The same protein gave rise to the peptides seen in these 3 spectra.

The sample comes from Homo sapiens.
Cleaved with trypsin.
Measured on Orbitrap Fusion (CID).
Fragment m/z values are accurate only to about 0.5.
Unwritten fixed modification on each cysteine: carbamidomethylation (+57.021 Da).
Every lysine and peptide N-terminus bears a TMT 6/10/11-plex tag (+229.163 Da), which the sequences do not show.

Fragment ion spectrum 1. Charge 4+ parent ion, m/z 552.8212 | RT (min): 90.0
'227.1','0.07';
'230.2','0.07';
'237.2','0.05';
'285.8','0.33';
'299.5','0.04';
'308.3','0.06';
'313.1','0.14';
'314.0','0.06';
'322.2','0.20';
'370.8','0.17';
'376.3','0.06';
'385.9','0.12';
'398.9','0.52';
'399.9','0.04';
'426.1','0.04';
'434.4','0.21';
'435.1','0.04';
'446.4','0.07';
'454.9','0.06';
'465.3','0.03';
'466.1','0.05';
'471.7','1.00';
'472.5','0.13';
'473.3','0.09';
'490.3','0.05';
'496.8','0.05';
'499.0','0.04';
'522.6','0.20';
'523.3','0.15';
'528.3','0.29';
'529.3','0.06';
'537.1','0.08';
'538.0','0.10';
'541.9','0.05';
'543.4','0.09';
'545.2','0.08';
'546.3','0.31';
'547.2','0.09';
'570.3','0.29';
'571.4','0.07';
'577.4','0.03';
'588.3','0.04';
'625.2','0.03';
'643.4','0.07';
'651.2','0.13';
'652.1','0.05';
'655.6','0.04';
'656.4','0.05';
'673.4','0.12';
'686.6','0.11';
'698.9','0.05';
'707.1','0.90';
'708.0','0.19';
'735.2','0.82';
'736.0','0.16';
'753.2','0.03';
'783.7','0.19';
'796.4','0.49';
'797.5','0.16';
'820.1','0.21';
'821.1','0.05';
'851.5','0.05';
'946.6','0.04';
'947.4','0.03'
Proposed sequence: DNSPPPAFKPEPPK (confidence 0.99)
Peak identities: 707.1 (b_9^2), 735.2 (y_9^2), 398.9 (y_5^2), 796.4 (y_5), 285.8 (y_3^2), 546.3 (b_3), 570.3 (y_3), 528.3 (b_8^2 or b_3-H2O), 434.4 (y_7^3), 820.1 (b_11^2), 522.6 (y_10^3), 322.2 (b_4^2), 783.7 (y_10^2), 370.8 (b_5^2), 797.5 (y_5 13C), 651.2 (y_7^2), 686.6 (y_8^2), 547.2 (b_3 13C), 571.4 (y_3 13C), 643.4 (b_4), 454.9 (b_7^2), 376.3 (y_1), 625.2 (b_4-H2O)

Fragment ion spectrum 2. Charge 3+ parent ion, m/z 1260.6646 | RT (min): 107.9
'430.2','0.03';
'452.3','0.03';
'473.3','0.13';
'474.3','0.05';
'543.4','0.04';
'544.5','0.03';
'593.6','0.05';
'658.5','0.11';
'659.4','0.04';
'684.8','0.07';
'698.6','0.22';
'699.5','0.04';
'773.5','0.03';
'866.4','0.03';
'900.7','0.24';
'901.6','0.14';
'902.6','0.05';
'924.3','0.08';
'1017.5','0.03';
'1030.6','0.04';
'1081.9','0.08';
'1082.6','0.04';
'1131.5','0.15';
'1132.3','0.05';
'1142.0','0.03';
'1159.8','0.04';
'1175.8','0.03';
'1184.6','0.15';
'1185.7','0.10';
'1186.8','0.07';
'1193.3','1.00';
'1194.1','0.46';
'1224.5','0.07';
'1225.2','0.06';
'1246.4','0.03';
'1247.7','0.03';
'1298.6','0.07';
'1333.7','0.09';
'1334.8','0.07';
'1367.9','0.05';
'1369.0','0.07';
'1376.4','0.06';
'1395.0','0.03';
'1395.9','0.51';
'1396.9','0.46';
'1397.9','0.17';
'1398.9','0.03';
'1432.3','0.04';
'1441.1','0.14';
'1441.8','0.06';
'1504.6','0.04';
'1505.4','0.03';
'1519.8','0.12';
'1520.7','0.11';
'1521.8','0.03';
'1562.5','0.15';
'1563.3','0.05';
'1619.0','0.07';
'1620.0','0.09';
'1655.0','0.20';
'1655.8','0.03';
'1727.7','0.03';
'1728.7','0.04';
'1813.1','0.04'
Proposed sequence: SILKPSTPIPPQEGEEVGESSEEQDNAPK (confidence 0.99)
Peak identities: 1193.3 (y_20^2), 1395.9 (b_9), 1396.9 (b_9 13C), 900.7 (b_4), 698.6 (b_9^2), 1131.5 (b_17^2), 1441.1 (y_25^2), 473.3 (y_2), 1519.8 (y_12), 1520.7 (y_12 13C), 658.5 (y_4), 1333.7 (y_10), 1081.9 (b_16^2), 924.3 (b_13^2), 1224.5 (b_19^2), 1334.8 (y_10 13C), 1619.0 (b_26^2), 593.6 (b_7^2), 1367.9 (a_9), 474.3 (y_2 13C), 659.4 (y_4 13C), 1030.6 (y_7), 543.4 (b_3), 773.5 (y_5), 430.2 (b_2)

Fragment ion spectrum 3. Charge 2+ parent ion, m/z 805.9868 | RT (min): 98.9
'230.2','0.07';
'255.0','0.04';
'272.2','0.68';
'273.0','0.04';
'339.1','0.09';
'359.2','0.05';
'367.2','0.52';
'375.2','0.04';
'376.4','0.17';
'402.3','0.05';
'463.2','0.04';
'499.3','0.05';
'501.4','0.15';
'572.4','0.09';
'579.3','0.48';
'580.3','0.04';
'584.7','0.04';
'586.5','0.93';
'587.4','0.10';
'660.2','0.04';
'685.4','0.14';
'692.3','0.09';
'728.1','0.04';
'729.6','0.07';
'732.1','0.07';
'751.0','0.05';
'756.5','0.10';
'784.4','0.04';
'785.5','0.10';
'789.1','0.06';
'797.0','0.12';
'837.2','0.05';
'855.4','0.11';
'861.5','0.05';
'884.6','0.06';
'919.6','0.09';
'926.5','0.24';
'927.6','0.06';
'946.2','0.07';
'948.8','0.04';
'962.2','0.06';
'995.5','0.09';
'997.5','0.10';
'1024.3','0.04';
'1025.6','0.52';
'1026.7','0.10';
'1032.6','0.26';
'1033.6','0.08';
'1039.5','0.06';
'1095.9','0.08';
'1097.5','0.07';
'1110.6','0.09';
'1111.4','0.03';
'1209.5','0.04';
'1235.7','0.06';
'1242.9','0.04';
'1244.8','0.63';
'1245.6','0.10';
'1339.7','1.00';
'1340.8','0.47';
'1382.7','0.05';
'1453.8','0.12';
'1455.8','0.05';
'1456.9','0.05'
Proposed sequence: HPDIYAVPIK (confidence 0.99)
Peak identities: 586.5 (y_3), 1244.8 (y_9), 1025.6 (b_7), 367.2 (b_1), 579.3 (b_3), 1032.6 (y_7), 926.5 (b_6), 376.4 (y_1), 685.4 (y_4), 797.0 (precursor-H2O^2), 855.4 (b_5), 587.4 (y_3 13C), 1245.6 (y_9 13C), 997.5 (a_7), 756.5 (y_5), 1026.7 (b_7 13C), 692.3 (b_4), 919.6 (y_6), 1033.6 (y_7 13C), 1235.7 (b_9), 927.6 (b_6 13C), 359.2 (y_1-NH3), 580.3 (b_3 13C)

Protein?
Tight junction protein 2 (TJP2, Q9UDY2).

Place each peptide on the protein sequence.
DNSPPPAFKPEPPK (984-997), SILKPSTPIPPQEGEEVGESSEEQDNAPK (1048-1076), HPDIYAVPIK (1114-1123).

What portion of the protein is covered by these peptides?
Residues covered: 53; residues in the protein: 1190; coverage: 4%.